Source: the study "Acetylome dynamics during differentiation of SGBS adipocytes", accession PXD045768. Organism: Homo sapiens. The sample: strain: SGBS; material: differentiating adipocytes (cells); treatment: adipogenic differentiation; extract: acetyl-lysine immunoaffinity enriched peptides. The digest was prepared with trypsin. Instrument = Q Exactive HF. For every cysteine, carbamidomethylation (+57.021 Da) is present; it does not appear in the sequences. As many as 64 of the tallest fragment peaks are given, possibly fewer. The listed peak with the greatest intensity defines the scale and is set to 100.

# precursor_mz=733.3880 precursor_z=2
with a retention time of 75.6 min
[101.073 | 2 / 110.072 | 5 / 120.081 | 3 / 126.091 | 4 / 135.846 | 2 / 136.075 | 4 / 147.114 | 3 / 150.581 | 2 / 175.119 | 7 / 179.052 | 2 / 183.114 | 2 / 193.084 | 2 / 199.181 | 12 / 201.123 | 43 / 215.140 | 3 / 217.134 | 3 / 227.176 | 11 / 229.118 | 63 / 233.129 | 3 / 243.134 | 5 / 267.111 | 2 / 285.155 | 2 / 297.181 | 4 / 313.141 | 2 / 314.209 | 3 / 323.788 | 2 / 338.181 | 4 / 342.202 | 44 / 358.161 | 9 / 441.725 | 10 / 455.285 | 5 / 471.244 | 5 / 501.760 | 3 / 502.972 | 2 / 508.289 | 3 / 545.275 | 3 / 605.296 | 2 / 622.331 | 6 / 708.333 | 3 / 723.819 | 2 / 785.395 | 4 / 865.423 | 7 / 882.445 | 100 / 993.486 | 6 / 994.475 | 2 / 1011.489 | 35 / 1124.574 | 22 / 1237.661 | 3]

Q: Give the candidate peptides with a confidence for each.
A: DLLLEPYNK[Acetyl]YR (confidence 99%)

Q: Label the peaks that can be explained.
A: 126.091 = imm K(ac)-NH3 | 136.075 = imm Y | 175.119 = y1 | 199.181 = LL-CO internal | 201.123 = a2 | 215.140 = LE-CO internal | 227.176 = LL internal | 229.118 = b2 | 243.134 = LE internal | 285.155 = NK[Acetyl] internal | 314.209 = a3 | 338.181 = y2 | 342.202 = b3 | 441.725 = y6^2 | 455.285 = b4 | 508.289 = y3 | 545.275 = PYNK[Acetyl] internal | 605.296 = y4-NH3 | 622.331 = y4 | 708.333 = PYNK[Acetyl]Y internal | 785.395 = y5 | 865.423 = y6-NH3 | 882.445 = y6 | 993.486 = y7-H2O | 1011.489 = y7 | 1124.574 = y8 | 1237.661 = y9

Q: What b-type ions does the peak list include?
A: b2, b3 and b4.

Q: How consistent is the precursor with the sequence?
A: m/z (calc) = 733.3879; error = +0.1 ppm.